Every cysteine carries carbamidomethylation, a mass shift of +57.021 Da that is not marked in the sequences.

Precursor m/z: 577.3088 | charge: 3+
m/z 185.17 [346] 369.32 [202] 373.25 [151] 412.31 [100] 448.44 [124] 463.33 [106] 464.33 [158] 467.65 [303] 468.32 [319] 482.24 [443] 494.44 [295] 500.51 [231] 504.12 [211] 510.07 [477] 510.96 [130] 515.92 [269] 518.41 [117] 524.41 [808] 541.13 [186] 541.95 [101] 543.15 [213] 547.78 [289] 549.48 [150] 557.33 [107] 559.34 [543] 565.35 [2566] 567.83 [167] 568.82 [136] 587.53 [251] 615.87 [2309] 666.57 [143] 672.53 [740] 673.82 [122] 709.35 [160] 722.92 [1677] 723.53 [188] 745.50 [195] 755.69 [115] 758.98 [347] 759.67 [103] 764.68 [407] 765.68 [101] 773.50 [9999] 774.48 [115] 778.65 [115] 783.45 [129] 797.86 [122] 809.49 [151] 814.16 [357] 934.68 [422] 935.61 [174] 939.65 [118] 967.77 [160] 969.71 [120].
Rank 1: AITTLGGELENIHSFK
Reliability: very strong, 99%
Also possible: none found
PTMs: none | Elemental formula: C77H124N20O25 | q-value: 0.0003 | Protein: Ribosomal RNA small subunit methyltransferase G (rsmG, P25813) | Residues: 187-202 | Taxon: Bacillus subtilis | Measured neutral mass: 1728.905 Da
Marked peaks: 773.50 y14²⁺, 615.87 y11²⁺, 722.92 y13²⁺, 672.53 y12²⁺, 764.68 y14-H2O²⁺, 185.17 b2, 494.44 y8²⁺, 587.53 y10²⁺, 500.51 b5, 369.32 b4-H2O

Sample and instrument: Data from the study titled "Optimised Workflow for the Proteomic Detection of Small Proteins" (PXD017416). Biological source: Bacillus subtilis subsp. subtilis str. 168. Sample details: strain: 168 trp+; material: cells; extract: trypsin digest; method: LTQ Orbitrap Elite, CID. Cleavage enzyme: trypsin. Fragmentation was done with CID. The fragment scans are low resolution (about ±0.5 m/z).